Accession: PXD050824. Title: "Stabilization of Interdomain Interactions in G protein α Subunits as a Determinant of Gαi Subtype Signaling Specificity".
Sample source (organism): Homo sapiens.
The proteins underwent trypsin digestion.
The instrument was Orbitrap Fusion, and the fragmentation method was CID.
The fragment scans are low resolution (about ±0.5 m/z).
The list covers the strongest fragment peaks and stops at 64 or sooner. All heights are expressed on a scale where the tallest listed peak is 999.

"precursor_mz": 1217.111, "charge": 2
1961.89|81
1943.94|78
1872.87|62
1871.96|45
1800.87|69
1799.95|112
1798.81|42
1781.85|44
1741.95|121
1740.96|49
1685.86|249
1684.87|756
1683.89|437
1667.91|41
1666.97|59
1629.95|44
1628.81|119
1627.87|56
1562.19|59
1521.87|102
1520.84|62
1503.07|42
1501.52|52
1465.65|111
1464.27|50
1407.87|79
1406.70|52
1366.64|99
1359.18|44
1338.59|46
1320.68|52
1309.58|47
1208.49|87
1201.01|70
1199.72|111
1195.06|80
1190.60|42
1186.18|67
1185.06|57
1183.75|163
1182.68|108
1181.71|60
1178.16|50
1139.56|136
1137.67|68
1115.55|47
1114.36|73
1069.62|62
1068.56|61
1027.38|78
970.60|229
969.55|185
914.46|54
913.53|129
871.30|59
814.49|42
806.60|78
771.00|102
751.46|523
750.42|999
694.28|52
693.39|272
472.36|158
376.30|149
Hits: {"[+229.1629]-LEYN[+0.9840]YNSHNVYIMADK[+229.1629]": "confident"}
Share of listed intensity explained: 51%
Backbone bonds with an ion: 12 of 15
Source protein: Green fluorescent protein (GFP, P42212)
Location: 141-156
Species: Aequorea victoria
Measured neutral mass: 2432.207 Da
Order not shown by the fragments: L1-E2, S7-H8, A14-D15
Fragment matches:
376.30 → y_1
472.36 → b_2
693.39 → y_4
694.28 → y_4 13C
750.42 → b_4
751.46 → b_4 13C
806.60 → y_5
814.49 → b_11 2+
913.53 → b_5
914.46 → b_5 13C
969.55 → y_6
1027.38 → b_6
1068.56 → y_7
1182.68 → y_8
1406.70 → y_10
1520.84 → y_11
1627.87 → b_11
1666.97 → y_12-NH3
1667.91 → y_12-NH3 13C
1683.89 → y_12
1740.96 → b_12
1781.85 → y_13-NH3
1798.81 → y_13
1871.96 → b_13
1872.87 → b_13 13C
1943.94 → y_14-H2O
1961.89 → y_14